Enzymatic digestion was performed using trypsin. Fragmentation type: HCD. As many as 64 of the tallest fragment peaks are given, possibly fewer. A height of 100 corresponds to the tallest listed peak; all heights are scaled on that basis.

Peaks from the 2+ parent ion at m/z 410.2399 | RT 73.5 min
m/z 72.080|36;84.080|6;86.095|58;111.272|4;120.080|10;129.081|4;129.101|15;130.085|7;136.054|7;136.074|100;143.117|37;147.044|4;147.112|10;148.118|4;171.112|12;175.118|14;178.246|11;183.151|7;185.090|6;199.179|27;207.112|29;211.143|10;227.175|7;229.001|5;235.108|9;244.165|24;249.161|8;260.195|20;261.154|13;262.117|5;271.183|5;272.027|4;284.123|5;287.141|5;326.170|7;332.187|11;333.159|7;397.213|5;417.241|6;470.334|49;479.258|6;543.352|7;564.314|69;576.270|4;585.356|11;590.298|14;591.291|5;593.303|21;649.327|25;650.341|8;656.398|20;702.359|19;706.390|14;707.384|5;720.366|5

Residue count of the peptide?
It contains 7 residues.

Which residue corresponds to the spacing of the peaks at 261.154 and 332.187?
Measured gap 71.033 versus residue mass 71.037: a match to alanine (A).

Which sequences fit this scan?
LLNFANK - almost certain, 99%

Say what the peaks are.
147.112 = y1+; 261.154 = y2+; 332.187 = y3+; 479.258 = y4+; 593.303 = y5+; 706.390 = y6+; 227.175 = b2+; 129.101 = y1-H2O+; 130.085 = y1-NH3+; 576.270 = y5-NH3+; 199.179 = a2+; 84.080 = imm(K-NH3); 86.095 = imm(L/I); 120.080 = imm(F)

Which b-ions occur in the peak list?
b2.

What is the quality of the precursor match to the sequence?
From the calculated m/z, 410.2398, an error of +0.3 ppm follows.

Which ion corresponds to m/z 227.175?
The peak at m/z 227.175 is the ion b2+, which here means the first 2 residues (LL), charge 1+.